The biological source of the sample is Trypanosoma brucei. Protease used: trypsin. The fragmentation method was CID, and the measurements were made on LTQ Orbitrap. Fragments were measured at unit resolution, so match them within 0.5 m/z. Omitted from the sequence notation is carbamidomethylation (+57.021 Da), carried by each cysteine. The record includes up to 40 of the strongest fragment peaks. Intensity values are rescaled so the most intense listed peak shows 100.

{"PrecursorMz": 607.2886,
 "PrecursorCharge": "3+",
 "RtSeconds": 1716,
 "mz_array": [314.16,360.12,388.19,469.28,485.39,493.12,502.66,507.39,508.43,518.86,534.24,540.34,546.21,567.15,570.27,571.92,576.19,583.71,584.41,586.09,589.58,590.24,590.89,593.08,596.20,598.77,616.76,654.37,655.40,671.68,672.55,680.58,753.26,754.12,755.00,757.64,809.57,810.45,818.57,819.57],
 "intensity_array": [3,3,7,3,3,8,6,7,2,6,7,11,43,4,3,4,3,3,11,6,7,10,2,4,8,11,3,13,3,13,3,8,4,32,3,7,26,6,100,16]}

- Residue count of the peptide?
  It contains 15 residues.

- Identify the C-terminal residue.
  R (arginine).

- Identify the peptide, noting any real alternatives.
  #1 AIEM(ox)EPENHVFFANR: 99%

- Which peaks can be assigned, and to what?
  * 360.12 = y3
* 507.39 = y4
* 654.37 = y5
* 680.58 = y11++
* 754.12 = y12++
* 818.57 = y13++
* 546.21 = y13+++
* 314.16 = b3
* 590.24 = b5
* 534.24 = b9++
* 809.57 = y13-H2O++
* 508.43 = y4 iso1
* 655.40 = y5 iso1

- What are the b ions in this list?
  b3, b5 and b9.

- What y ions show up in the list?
  y3, y4, y5, y11, y12 and y13.

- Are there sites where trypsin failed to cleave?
  No missed cleavages.